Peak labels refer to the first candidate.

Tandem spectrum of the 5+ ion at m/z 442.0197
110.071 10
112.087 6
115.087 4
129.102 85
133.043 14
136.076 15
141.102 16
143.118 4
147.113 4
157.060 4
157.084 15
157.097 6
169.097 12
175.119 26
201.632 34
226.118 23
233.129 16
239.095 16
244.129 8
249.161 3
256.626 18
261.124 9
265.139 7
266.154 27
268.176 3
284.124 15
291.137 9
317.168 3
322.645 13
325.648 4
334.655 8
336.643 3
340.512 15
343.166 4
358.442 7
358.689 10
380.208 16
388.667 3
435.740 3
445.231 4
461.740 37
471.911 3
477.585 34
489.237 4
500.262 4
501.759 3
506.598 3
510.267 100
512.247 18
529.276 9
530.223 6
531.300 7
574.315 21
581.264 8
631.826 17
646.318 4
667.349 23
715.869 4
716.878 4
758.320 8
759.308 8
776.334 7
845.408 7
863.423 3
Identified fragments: 175.119 -> y1+ +R | 201.632 -> y3++ +AR | 531.300 -> y4+ +E | 266.154 -> y4++ | 646.318 -> y5+ +D | 380.208 -> y6++ +I | 461.740 -> y7++ +Y | 510.267 -> y8++ +P | 340.512 -> y8+++ | 574.315 -> y9++ +K | 631.826 -> y10++ +D | 667.349 -> y11++ +A | 445.231 -> y11+++ | 715.869 -> y12++ +P | 477.585 -> y12+++ | 506.598 -> y13+++ +S | 529.276 -> b4+ | 265.139 -> b4++ | 776.334 -> b6+ +C(+57.02)S | 388.667 -> b6++ | 530.223 -> b9++ +PAD | 501.759 -> y8-NH3++ | 268.176 -> b2-NH3+ | 512.247 -> b4-NH3+ | 256.626 -> b4-NH3++ | 336.643 -> b5-NH3++ | 758.320 -> b6-H2O+ | 759.308 -> b6-NH3+ | 141.102 -> int(PA-CO) | 169.097 -> int(PA) | 233.129 -> int(PY-CO) | 244.129 -> int(DK) | 261.124 -> int(PY) | 284.124 -> int(PAD) | 489.237 -> int(PYID) | 112.087 -> Imm-R-NH3 | 133.043 -> Imm-C(cam) | 136.076 -> Imm-Y
What it could be:
1. KREDC(+57.02)SPADKPYIDEARR - 0.99
Modifications: carbamidomethylation on C5
Molecular formula: C91H148N30O32S
Calculated monoisotopic mass: 2205.0597 Da
Error: +1.1 ppm
Protein: Carboxymethylenebutenolidase homolog (CMBL, Q96DG6)
Location: 218-235
Order taken from the database: K1-D4, A16-R17

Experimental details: The sample derives from Homo sapiens. Conditions of this sample: material: breast tumor biopsy tissue; clinical group: breast adenocarcinoma. Cleaved with trypsin. Fragmentation by HCD.